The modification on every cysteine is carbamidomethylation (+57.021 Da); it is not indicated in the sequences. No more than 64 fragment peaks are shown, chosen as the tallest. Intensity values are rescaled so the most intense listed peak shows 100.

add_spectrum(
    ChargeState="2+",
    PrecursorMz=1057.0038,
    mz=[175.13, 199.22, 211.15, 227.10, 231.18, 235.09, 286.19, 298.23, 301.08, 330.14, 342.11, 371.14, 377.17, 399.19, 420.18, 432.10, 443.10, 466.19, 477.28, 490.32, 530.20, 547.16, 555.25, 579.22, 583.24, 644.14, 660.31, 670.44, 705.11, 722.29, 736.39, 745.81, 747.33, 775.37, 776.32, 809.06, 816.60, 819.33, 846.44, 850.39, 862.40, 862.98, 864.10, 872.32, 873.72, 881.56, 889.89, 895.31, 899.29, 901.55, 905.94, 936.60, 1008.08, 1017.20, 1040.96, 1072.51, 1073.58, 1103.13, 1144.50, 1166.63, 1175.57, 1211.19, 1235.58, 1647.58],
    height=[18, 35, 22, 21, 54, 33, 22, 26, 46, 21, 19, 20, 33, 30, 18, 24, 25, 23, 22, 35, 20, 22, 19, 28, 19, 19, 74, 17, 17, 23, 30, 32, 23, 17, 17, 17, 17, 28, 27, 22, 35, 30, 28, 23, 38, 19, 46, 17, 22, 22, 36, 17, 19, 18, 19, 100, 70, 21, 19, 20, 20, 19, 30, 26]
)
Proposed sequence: FTVETEGNYPEADGLLTEK, 0.90
Molecular formula: C93H141N21O35 | Error: +1.5 ppm | Intensity explained: 34% | Backbone bonds with an ion: 8 of 18 | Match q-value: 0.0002 | Measured neutral mass: 2111.993 Da | Residues the ladder does not order: F1-E4, T5-N8, P10-E11, G14-L15, T17-K19
Peak annotations:
* 1072.51 = y10
* 660.31 = y6
* 1073.58 = y10 13C
* 231.18 = b2-H2O
* 490.32 = y4
* 377.17 = y3
* 1235.58 = y11
* 736.39 = a7
* 819.33 = y15²⁺
* 846.44 = y8
* 747.33 = b7-NH3
* 850.39 = a8
* 477.28 = b4
* 330.14 = b3-H2O
* 775.37 = y7

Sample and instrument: Derived from Trichodesmium erythraeum IMS101. Sample details: strain: IMS101. Digestion was done with trypsin. Spectra were acquired on Orbitrap Fusion. Fragments were measured at unit resolution, so match them within 0.5 m/z.